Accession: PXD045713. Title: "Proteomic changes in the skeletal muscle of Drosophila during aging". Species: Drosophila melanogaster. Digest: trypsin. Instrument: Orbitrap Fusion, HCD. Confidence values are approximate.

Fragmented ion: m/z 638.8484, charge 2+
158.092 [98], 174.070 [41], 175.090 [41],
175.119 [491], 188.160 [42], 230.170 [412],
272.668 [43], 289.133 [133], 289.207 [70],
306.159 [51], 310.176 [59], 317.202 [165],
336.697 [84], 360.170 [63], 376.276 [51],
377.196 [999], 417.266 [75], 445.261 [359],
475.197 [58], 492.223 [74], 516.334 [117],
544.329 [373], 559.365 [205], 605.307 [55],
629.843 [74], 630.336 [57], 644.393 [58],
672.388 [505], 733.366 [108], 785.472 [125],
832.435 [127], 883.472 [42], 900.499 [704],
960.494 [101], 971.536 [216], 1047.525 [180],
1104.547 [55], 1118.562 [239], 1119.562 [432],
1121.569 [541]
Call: [TMT6plex]-SQVQIDAMR
Reliability: almost certain, 99%
PTMs: a TMT 6/10/11-plex tag on the N-terminus
Theoretical neutral mass: 1275.6808 Da
Precursor mass error: +1.1 ppm
Bonds covered: 8 of 8
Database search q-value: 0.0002
Measured neutral mass: 1275.682 Da
Order not shown by the fragments: none
Peak annotations: 158.092 (y1-NH3), 175.119 (y1), 230.170 (tag ion), 289.133 (y2-NH3), 289.207 (a1), 306.159 (y2), 317.202 (b1), 360.170 (y3-NH3), 377.196 (y3), 417.266 (a2), 445.261 (b2), 475.197 (y4-NH3), 492.223 (y4), 516.334 (a3), 544.329 (b3), 605.307 (y5), 629.843 (p-H2O++), 630.336 (p-NH3++), 644.393 (a4), 672.388 (b4), 733.366 (y6), 785.472 (b5), 832.435 (y7), 883.472 (b6-NH3), 900.499 (b6), 960.494 (y8), 971.536 (b7)